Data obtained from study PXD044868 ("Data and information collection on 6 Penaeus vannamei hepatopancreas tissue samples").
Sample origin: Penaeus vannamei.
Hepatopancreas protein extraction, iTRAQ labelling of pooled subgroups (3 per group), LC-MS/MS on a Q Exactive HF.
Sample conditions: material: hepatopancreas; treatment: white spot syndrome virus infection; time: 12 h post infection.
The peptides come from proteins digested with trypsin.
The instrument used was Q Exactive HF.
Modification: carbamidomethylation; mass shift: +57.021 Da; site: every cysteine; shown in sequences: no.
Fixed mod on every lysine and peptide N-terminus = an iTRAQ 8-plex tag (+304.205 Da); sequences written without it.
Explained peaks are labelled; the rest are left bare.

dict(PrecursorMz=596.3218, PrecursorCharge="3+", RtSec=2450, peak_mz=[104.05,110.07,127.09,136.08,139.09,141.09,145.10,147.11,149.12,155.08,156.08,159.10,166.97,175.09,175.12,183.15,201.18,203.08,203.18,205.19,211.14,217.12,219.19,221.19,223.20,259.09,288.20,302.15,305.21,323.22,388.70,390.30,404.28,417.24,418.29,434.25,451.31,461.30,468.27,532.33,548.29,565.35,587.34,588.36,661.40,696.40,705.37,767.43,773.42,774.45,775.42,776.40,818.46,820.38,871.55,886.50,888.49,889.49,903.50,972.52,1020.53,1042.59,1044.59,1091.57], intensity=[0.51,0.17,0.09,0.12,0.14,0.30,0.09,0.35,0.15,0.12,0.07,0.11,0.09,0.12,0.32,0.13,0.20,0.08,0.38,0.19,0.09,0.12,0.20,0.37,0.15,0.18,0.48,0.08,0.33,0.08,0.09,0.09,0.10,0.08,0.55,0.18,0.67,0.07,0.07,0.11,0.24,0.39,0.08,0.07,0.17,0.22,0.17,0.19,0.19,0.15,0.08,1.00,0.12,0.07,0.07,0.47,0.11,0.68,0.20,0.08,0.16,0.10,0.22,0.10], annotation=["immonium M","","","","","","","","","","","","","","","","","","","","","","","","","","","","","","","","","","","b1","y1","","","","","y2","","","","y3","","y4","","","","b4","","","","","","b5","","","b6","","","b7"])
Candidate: ENLDLMAMNK, firm
PTMs: only the fixed ones
Molecular formula: C62[13C]14H131N19[15N]2O23S2
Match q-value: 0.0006